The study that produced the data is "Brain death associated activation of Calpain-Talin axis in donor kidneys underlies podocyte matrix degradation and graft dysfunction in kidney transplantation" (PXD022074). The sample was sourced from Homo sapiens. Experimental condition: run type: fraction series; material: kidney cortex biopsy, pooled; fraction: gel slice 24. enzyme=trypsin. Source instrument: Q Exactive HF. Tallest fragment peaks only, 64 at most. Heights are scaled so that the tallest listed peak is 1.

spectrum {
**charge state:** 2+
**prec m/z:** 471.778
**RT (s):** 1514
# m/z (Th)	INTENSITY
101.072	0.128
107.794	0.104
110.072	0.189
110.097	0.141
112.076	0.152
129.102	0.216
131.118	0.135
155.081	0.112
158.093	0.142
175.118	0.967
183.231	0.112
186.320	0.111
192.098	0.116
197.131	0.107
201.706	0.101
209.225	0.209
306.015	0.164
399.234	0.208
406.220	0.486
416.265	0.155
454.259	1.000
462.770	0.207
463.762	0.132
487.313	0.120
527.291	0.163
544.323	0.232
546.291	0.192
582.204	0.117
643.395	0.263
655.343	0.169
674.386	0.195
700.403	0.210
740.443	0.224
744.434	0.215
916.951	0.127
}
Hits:
- [+42.0106]-RTVQQLR [85%]
- anything else [15%]
Modified residues: acetylation on the N-terminus
Elemental formula: C39H71N15O12
Intensity explained: 37%
Cleavages seen: 6 of 6
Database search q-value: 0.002
Precursor neutral mass: 941.541 Da
Order not fixed by the main ion series: none
Annotated peaks: 101.072 imm. Q, 158.093 y1-NH3, 175.118 y1, 399.234 b3, 416.265 y3, 462.770 precursor-H2O++, 527.291 b4, 544.323 y4, 643.395 y5, 655.343 b5, 744.434 y6